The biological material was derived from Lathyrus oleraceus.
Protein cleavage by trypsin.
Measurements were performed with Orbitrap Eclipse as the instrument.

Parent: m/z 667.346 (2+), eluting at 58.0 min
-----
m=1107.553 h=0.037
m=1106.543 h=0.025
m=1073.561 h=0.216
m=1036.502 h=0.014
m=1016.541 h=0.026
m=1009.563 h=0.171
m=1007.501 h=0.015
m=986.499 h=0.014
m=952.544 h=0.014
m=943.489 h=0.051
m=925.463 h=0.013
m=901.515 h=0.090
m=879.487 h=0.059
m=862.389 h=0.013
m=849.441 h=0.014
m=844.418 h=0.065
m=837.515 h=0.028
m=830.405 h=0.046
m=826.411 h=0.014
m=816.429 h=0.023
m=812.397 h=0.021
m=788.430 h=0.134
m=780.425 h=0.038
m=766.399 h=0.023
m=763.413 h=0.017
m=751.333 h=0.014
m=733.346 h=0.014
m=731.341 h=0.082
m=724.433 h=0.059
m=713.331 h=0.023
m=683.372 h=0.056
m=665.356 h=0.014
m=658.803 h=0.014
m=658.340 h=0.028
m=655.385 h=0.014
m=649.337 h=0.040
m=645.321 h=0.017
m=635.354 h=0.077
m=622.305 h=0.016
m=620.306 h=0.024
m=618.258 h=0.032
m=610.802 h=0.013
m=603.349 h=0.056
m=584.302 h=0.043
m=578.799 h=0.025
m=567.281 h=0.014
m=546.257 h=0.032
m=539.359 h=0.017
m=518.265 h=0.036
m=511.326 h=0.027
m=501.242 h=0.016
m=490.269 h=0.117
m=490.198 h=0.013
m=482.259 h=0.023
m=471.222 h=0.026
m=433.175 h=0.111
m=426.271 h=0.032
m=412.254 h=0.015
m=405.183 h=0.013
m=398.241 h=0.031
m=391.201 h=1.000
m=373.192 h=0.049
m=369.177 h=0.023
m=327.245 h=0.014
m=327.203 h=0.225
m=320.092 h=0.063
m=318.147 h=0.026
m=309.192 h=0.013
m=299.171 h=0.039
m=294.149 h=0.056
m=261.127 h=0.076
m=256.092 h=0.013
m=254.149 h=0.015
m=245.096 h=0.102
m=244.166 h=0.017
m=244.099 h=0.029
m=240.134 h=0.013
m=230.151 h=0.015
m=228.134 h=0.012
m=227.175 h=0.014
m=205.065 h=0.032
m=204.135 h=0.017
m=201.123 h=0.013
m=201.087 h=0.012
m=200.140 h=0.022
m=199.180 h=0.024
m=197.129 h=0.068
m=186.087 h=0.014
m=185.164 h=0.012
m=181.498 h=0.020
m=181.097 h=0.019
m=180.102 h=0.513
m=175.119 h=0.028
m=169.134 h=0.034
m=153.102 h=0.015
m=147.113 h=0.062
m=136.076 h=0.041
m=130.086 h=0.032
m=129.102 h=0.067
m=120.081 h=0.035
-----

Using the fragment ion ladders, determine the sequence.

The 2+ precursor at m/z 667.346 corresponds to a neutral mass of 1332.677 Da.

With water plus a proton (19.018) as the starting point, the y ladder from the C-terminus reads:
y1 147.113: +128.095 = K
y2 294.149: +147.036 = M(+15.99)
y3 391.201: +97.052 = P
y4 490.269: +99.068 = V
y5 603.349: +113.080 = L/I
y7 788.430: +185.081 = possibly A + N, or G + Q (order not shown)
y8 901.515: +113.085 = L/I
y9 1016.541: +115.026 = D
y10 1073.561: +57.020 = G
Remaining mass between the last y ion and MH+: 260.12 = possibly L/I + M(+15.99), or P + Y (order not shown)

The b series goes from the N-terminus, and its starting value is a proton (1.007):
b2 261.127: +260.120 = possibly L/I + M(+15.99), or P + Y (order not shown)
b3 318.147: +57.020 = G
b4 433.175: +115.028 = D
b5 546.257: +113.082 = L/I
b7 731.341: +185.084 = possibly A + N, or G + Q (order not shown)
b8 844.418: +113.077 = L/I
b9 943.489: +99.071 = V
Remainder from the last b ion to MH+ minus water: 372.19 = a gap that this step does not resolve

Result: <gap 260.120>GDL<gap 185.084>LVPM[Oxidation]K, incomplete where a mass is shown. Leu and Ile weigh the same, so both are written L.

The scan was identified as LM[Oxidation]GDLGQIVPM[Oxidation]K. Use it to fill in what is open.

- LM[Oxidation]: calculated 260.119, observed 260.120
- GQ: calculated 185.080, observed 185.084
The whole peptide comes to 1332.678 Da, against 1332.677 measured.

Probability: 0.99
Fragment assignments:
* 147.113 = y1
* 294.149 = y2
* 391.201 = y3
* 490.269 = y4
* 603.349 = y5
* 788.430 = y7
* 901.515 = y8
* 1016.541 = y9
* 1073.561 = y10
* 610.802 = y11^2+
* 261.127 = b2
* 318.147 = b3
* 433.175 = b4
* 546.257 = b5
* 731.341 = b7
* 844.418 = b8
* 943.489 = b9
* 129.102 = y1-H2O
* 130.086 = y1-NH3
* 230.151 = y2-CH4SO
* 327.203 = y3-CH4SO
* 373.192 = y3-H2O
* 426.271 = y4-CH4SO
* 724.433 = y7-CH4SO
* 837.515 = y8-CH4SO
* 952.544 = y9-CH4SO
* 1009.563 = y10-CH4SO
* 578.799 = y11-CH4SO^2+
* 197.129 = b2-CH4SO
* 254.149 = b3-CH4SO
* 369.177 = b4-CH4SO
* 482.259 = b5-CH4SO
* 713.331 = b7-H2O
* 780.425 = b8-CH4SO
* 826.411 = b8-H2O
* 879.487 = b9-CH4SO
* 925.463 = b9-H2O
* 518.265 = a5
* 816.429 = a8
* 658.340 = p-H2O^2+
* 186.087 = internal-GQ
* 205.065 = internal-M[Oxidation]G
* 245.096 = internal-PM[Oxidation]
* 299.171 = internal-LGQ
* 320.092 = internal-M[Oxidation]GD
* 398.241 = internal-GQIV
* 412.254 = internal-LGQI